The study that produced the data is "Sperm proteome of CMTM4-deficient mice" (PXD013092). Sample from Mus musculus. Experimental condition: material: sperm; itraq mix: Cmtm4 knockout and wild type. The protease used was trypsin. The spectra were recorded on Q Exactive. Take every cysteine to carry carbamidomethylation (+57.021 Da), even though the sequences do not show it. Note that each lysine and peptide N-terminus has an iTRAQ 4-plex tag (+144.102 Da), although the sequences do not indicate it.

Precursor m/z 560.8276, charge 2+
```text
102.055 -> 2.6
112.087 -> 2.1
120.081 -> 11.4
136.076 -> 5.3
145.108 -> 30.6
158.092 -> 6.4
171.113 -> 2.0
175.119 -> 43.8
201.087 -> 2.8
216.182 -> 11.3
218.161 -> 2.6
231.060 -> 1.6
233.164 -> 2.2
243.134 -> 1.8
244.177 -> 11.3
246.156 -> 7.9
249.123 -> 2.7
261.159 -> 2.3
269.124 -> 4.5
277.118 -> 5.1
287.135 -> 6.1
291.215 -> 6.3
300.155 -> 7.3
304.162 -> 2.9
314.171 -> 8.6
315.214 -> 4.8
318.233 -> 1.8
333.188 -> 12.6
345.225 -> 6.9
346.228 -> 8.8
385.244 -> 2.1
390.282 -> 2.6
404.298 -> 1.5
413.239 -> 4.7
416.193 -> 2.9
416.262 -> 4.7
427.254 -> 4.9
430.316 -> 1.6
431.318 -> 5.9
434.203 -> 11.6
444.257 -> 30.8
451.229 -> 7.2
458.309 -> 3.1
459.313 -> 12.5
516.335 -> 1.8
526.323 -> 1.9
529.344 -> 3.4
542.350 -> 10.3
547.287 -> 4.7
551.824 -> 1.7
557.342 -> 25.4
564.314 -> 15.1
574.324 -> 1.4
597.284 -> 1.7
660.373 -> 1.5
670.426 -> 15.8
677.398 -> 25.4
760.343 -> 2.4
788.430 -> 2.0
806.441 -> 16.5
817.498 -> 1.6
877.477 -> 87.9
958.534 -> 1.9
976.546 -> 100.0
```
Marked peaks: 175.119 is y1 | 304.162 is y2 | 451.229 is y3 | 564.314 is y4 | 677.398 is y5 | 806.441 is y6 | 877.477 is y7 | 244.177 is b1 | 315.214 is b2 | 444.257 is b3 | 557.342 is b4 | 670.426 is b5 | 817.498 is b6 | 158.092 is y1-NH3 | 287.135 is y2-NH3 | 434.203 is y3-NH3 | 547.287 is y4-NH3 | 660.373 is y5-NH3 | 788.430 is y6-H2O | 216.182 is a1 | 416.262 is a3 | 529.344 is a4 | 551.824 is p-H2O^2 | 201.087 is int. AE | 233.164 is int. LF-CO | 243.134 is int. EI | 249.123 is int. FE-CO | 261.159 is int. LF | 277.118 is int. FE | 314.171 is int. AEI | 427.254 is int. AEIL | 102.055 is E immonium | 112.087 is R-NH3 immonium | 120.081 is F immonium | 145.108 is tag ion
Leading candidate: VAEILFER
Conf.: almost certain, 99%
Modified residues: only the fixed ones | Chemical formula: C49[13C]3H85N12[15N]O14 | Monoisotopic mass: 1119.6410 Da | Mass error: -0.3 ppm | Cleavages seen: 7 of 7 | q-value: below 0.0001 | Protein: Actin-like 11 (Actl11, Q9D5V1) | Neutral mass: 1119.641 Da | Order not shown by the fragments: none